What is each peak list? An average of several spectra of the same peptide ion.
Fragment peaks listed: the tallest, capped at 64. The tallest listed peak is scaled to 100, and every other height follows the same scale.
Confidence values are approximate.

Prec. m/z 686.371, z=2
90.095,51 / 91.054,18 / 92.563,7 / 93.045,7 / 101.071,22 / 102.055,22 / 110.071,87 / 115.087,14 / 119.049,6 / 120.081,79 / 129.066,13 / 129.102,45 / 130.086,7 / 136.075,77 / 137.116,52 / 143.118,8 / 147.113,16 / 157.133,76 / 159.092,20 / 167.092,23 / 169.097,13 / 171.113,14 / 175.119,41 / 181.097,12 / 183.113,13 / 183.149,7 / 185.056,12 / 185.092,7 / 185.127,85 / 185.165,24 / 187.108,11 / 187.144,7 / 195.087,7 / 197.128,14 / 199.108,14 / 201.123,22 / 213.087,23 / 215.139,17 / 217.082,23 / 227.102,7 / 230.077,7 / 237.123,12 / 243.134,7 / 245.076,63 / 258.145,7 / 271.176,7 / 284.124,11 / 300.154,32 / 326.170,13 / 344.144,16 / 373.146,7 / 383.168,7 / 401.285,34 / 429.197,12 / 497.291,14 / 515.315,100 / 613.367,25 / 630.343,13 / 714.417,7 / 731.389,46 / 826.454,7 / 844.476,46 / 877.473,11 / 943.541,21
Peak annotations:
  515.315 y4
  630.343 y5
  731.389 y6
  844.476 y7
  943.541 y8
  185.127 b2
  300.154 b3
  429.197 b4
  157.133 a2
  344.144 int DEV
  102.055 Imm-E
  110.071 Imm-H
Peptide matches:
- ALDEVITDGHK[Label:13C(6)15N(2)]R[Label:13C(6)15N(4)]	0.99
Modified residues: a heavy SILAC label on K11 and a heavy SILAC label on R12
Calculated mass: 1370.7273 Da
Share of listed intensity explained: 36%
Cleavages seen: 7 of 11
From protein: Bifunctional aldehyde-alcohol dehydrogenase AdhE (adhE, P0A9Q7)
Location: 470-481
Species: Escherichia coli

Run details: Origin (species): Escherichia coli. Fragmentation mode: HCD.